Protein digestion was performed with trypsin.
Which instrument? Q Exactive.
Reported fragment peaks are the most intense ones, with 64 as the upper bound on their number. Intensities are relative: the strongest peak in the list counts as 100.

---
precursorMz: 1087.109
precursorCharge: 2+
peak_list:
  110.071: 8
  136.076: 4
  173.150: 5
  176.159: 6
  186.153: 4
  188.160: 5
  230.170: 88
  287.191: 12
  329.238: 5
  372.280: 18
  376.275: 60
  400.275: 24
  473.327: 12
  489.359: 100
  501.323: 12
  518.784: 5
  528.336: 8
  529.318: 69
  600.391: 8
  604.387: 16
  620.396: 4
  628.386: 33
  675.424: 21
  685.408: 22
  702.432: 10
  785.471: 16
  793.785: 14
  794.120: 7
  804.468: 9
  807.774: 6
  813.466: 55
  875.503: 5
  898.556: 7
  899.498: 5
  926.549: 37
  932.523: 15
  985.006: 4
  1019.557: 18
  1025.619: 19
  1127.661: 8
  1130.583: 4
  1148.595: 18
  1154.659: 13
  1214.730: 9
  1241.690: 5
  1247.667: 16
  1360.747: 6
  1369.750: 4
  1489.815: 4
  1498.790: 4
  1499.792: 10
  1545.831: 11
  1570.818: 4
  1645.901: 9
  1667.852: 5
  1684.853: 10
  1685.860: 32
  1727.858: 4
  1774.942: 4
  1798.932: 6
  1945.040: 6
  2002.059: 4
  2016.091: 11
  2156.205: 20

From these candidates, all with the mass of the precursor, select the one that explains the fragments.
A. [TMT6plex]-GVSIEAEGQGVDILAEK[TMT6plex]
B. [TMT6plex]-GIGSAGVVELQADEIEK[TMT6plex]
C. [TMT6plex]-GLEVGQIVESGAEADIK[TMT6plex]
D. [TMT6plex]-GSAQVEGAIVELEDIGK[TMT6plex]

C: [TMT6plex]-GLEVGQIVESGAEADIK[TMT6plex].

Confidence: 99%
Peaks accounted for: 376.275 -> y1, 489.359 -> y2, 604.387 -> y3, 675.424 -> y4, 804.468 -> y5, 875.503 -> y6, 932.523 -> y7, 1019.557 -> y8, 1148.595 -> y9, 1247.667 -> y10, 1360.747 -> y11, 1545.831 -> y13, 287.191 -> b1, 400.275 -> b2, 529.318 -> b3, 628.386 -> b4, 685.408 -> b5, 813.466 -> b6, 926.549 -> b7, 1025.619 -> b8, 1154.659 -> b9, 1241.690 -> b10, 1369.750 -> b12, 1498.790 -> b13, 1684.853 -> b15, 1130.583 -> y9-H2O, 372.280 -> a2, 501.323 -> a3, 600.391 -> a4, 785.471 -> a6, 898.556 -> a7, 230.170 -> cleaved tag